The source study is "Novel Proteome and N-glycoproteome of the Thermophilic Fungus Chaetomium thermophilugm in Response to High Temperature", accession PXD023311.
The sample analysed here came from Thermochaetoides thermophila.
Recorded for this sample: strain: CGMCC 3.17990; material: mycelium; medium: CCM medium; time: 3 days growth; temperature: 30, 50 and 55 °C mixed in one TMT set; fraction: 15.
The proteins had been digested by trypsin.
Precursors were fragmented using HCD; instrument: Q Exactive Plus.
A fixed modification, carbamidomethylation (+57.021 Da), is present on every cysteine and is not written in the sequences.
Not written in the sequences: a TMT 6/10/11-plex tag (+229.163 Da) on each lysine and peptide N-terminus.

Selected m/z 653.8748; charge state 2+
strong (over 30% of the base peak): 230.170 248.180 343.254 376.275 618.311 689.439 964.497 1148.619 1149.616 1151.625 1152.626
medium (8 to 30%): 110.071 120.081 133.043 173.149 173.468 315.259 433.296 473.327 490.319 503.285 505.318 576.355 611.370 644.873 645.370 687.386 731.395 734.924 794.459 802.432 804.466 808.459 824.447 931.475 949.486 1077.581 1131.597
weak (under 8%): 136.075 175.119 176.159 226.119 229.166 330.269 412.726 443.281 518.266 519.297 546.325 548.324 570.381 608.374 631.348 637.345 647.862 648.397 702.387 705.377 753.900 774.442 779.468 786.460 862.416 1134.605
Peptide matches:
1. ICDLAEK (0.99)
Formula: C51[13C]8H101N11[15N]2O17S | Precursor mass error: -1.4 ppm | Intensity explained: 46% | Cleavages seen: 6 of 6 | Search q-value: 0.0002 | Source protein: 5-aminolevulinate synthase, mitochondrial (CTHT_0024010, G0S542) | Taxon: Chaetomium thermophilum | Observed mass: 1305.735 Da | Stretches of unproven order: none
Annotated peaks: {"imm(C(cam))": 133.043, "intact tag": 230.170, "a1": 315.259, "b1": 343.254, "y1": 376.275, "b2": 503.285, "y2": 505.318, "y3": 576.355, "b3": 618.311, "p-H2O^2": 644.873, "p-H2O^2 isotope": 645.370, "y4": 689.439, "b4": 731.395, "a5": 774.442, "y5-H2O": 786.460, "b5": 802.432, "y5": 804.466, "b6": 931.475, "y6": 964.497}